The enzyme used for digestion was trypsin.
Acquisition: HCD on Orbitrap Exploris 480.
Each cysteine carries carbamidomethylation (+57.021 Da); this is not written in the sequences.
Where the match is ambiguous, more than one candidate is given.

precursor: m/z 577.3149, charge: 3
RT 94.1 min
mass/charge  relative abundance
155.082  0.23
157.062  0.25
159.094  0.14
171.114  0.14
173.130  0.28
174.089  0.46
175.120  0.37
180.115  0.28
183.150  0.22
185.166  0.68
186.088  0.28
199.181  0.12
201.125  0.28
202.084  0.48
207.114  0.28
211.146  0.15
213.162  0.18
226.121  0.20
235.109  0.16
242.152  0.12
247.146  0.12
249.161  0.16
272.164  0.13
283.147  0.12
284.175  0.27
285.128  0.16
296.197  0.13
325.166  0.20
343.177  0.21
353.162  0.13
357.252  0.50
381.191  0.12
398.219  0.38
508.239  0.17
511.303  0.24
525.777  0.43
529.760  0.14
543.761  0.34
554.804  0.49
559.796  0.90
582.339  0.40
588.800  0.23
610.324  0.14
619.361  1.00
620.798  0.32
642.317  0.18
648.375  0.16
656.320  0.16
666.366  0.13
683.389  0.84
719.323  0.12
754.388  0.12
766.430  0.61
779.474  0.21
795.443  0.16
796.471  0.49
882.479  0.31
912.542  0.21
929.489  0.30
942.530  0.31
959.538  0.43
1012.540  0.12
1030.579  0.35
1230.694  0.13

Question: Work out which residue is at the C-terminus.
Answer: Lysine (K).

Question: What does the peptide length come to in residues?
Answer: It has 16 residues.

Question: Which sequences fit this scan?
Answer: NSGQLSLAYLTAINHK
Confidence: high, 99%

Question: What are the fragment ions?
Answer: 174.089: a2; 202.084: b2; 272.164: int. SLA; 284.175: y2; 381.191: y3-NH3; 398.219: y3; 511.303: y4; 582.339: y5; 666.366: y6-NH3; 683.389: y6; 796.471: y7; 959.538: y8; 1030.579: y9; 1230.694: y11

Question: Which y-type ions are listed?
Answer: y2, y3, y4, y5, y6, y7, y8, y9 and y11.

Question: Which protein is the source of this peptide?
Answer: Coatomer subunit alpha (100379186, A0A8R2M7A2), residues 764 to 779; number of other genes with the same peptide: 1.

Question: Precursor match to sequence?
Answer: A theoretical m/z of 577.3126 puts the error at +4.0 ppm.

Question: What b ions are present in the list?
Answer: b2.